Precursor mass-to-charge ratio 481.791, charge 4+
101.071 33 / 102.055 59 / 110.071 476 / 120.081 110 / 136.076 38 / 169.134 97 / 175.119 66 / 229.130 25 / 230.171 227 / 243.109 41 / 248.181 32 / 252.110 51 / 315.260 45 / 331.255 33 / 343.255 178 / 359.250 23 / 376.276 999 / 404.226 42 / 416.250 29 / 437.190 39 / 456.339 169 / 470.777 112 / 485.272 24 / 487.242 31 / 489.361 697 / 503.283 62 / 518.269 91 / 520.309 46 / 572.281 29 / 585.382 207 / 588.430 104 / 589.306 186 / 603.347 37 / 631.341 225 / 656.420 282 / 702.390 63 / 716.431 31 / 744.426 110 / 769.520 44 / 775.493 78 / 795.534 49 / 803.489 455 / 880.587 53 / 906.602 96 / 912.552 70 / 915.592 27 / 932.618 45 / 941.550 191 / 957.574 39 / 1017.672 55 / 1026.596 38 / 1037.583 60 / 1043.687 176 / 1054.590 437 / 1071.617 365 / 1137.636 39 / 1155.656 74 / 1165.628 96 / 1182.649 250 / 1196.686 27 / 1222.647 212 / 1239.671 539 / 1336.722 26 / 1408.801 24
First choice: (tmt)-LLEAFHNQGPVIK(tmt)
Assignment confidence: 0.99
Other candidates: none close
Molecular formula: C84[13C]8H148N20[15N]2O22
Calculated monoisotopic mass: 1923.1348 Da
Protein match: Small ribosomal subunit protein uS7m (MRPS7, Q9Y2R9)
Location: 209-221
Species: Homo sapiens
Observed mass: 1923.135 Da
Peak assignments: 376.276 [y(1)], 489.361 [y(2)], 588.430 [y(3)], 343.255 [b(1)], 456.339 [b(2)], 585.382 [b(3)], 656.420 [b(4)], 803.489 [b(5)], 470.777 [b(6)²⁺], 1054.590 [b(7)], 1182.649 [b(8)], 1239.671 [b(9)], 1336.722 [b(10)], 359.250 [y(1)-NH3], 1165.628 [b(8)-NH3], 1222.647 [b(9)-NH3], 315.260 [a(1)], 775.493 [a(5)], 1026.596 [a(7)], 243.109 [internal NQ], 252.110 [internal HN], 437.190 [internal HNQG], 101.071 [Q immonium], 102.055 [E immonium], 110.071 [H immonium], 120.081 [F immonium], 230.171 [cleaved tag]

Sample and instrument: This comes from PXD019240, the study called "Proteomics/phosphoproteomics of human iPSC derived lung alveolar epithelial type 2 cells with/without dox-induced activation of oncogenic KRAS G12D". Sample organism: Homo sapiens. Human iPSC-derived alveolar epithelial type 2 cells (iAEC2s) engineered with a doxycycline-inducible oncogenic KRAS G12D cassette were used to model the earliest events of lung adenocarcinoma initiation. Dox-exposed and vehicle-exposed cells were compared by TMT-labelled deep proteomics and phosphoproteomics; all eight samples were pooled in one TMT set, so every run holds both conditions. Sample conditions: strain: iPSC line with NKX2-1 GFP and SFTPC tdTomato reporters; material: iPSC-derived alveolar epithelial type 2 cells; genotype: doxycycline-inducible KRAS G12D in AAVS1; extract: whole proteome; tmt mix: doxycycline vs vehicle. Digestion was done with trypsin. Mass spectrometer: Q Exactive HF-X. These are deconvoluted peaks, so an ion of higher charge, the precursor included, can appear at its 1+ m/z.